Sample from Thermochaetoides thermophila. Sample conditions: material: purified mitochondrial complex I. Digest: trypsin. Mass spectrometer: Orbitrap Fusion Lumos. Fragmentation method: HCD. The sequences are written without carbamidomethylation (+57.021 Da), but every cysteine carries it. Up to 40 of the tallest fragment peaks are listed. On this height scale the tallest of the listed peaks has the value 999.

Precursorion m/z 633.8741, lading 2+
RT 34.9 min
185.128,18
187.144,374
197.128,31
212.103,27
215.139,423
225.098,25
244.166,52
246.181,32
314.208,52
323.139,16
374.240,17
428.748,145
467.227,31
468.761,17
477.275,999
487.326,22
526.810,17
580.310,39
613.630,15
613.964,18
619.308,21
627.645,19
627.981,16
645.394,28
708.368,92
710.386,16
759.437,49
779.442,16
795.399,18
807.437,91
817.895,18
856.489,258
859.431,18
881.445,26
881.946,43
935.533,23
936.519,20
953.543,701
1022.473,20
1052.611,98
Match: TIVPPNSALQVK
Confidence in the match: 0.99
Modifications: none | Calculated monoisotopic mass: 1265.7343 Da | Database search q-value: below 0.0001 | Neutral mass: 1265.734 Da | Order taken from the database: T1-I2, S7-A8, V11-K12
What each peak is: 185.128 [int. AL], 187.144 [a2], 197.128 [b2-18], 212.103 [int. PN], 215.139 [b2], 246.181 [y2], 314.208 [b3], 374.240 [y3], 428.748 [y8^2+], 467.227 [int. PPNSA], 468.761 [y9-17^2+], 477.275 [y9^2+], 487.326 [y4], 526.810 [y10^2+], 580.310 [int. PPNSAL], 645.394 [y6], 759.437 [y7], 856.489 [y8], 935.533 [y9-18], 936.519 [y9-17], 953.543 [y9], 1052.611 [y10]